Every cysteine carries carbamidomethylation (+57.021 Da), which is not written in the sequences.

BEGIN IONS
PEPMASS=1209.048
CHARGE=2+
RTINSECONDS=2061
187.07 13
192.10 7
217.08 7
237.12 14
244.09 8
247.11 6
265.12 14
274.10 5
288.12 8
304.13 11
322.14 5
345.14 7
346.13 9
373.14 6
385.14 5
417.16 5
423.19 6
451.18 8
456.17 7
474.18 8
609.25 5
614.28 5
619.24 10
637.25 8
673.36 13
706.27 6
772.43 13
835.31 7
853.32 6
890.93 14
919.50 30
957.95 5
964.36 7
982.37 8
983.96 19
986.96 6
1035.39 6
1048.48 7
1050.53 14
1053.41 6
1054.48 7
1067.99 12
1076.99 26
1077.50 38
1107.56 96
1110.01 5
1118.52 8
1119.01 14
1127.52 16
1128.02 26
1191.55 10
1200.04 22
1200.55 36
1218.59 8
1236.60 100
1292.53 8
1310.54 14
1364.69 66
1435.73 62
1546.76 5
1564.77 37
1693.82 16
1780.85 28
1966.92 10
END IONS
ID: YTGEGESEEAKEGMFVK(me3)GYTY [0.90]
Share of listed intensity explained: 95%
Assignments: GE internal 187.07, ES internal 217.08, a(2)+ 237.12, GEG internal 244.09, b(2)-H2O+ 247.11, b(2)+ 265.12, GES internal 274.10, TGE internal 288.12, b(3)-H2O+ 304.13, b(3)+ 322.14, TGEG internal 345.14, ESE internal 346.13, GEGE internal 373.14, SEEA internal 417.16, a(4)+ 423.19, b(4)+ 451.18, a(6)+ 609.25, b(6)-H2O+ 619.24, b(6)+ 637.25, y(5)+ 673.36, b(7)-H2O+ 706.27, y(6)+ 772.43, b(8)-H2O+ 835.31, b(8)+ 853.32, y(15)++ 890.93, y(7)+ 919.50, b(17)++ 957.95, b(9)-H2O+ 964.36, b(9)+ 982.37, y(17)++ 983.96, b(10)-H2O+ 1035.39, y(18)++ 1048.48, y(8)+ 1050.53, b(10)+ 1053.41, b(19)++ 1067.99, y(19)++ 1076.99, y(19)++ M+1 1077.50, y(9)+ 1107.56, b(20)-NH3++ 1110.01, b(20)++ 1118.52, y(20)-NH3++ 1119.01, y(20)++ 1127.52, y(20)++ M+1 1128.02, p-H2O++ 1200.04, p-NH3++ 1200.55, y(10)-H2O+ 1218.59, y(10)+ 1236.60, b(12)-H2O+ 1292.53, b(12)+ 1310.54, y(11)+ 1364.69, y(12)+ 1435.73, y(13)-H2O+ 1546.76, y(13)+ 1564.77, y(14)+ 1693.82, y(15)+ 1780.85, y(17)+ 1966.92

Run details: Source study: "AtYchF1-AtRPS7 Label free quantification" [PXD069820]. The sample under study is from Arabidopsis thaliana. Recorded for this sample: material: whole seedlings; time: 11 days old. Peptides were generated by digestion with trypsin. Measured on Orbitrap Fusion Lumos (HCD).